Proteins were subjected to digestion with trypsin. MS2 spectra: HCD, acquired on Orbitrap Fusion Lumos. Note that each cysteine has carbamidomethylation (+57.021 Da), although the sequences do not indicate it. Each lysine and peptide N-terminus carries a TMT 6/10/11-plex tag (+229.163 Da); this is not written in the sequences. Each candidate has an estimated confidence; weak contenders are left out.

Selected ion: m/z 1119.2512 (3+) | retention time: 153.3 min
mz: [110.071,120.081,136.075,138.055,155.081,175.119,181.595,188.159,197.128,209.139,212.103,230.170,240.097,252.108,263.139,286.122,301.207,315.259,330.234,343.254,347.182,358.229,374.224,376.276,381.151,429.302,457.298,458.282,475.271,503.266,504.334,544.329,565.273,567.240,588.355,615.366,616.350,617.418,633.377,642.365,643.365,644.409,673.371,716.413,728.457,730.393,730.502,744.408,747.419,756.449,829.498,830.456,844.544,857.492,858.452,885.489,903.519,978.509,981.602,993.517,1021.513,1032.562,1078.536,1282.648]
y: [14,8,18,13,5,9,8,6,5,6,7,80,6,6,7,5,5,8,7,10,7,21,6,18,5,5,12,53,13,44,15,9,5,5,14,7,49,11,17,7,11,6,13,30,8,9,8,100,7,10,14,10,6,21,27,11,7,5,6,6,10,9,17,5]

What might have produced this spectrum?
#1 QVSEGQYGPGMAELEQQIAEHNILQK (0.99)

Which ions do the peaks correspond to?
* 110.07 = imm H
* 136.08 = imm Y
* 212.10 = internal GPG
* 230.17 = intact tag
* 286.12 = internal PGM
* 330.23 = a1+
* 358.23 = b1+
* 376.28 = y1+
* 381.15 = internal EHN
* 429.30 = a2+
* 457.30 = b2+
* 504.33 = y2+
* 544.33 = b3+
* 617.42 = y3+
* 673.37 = b4+
* 730.39 = b5+
* 730.50 = y4+
* 830.46 = a6+
* 844.54 = y5+
* 858.45 = b6+
* 981.60 = y6+
* 993.52 = a7+
* 1021.51 = b7+
* 1078.54 = b8+

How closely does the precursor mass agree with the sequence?
Referenced to the computed m/z of 1119.2501, the error is +1.0 ppm.

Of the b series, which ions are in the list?
b1, b2, b3, b4, b5, b6, b7 and b8.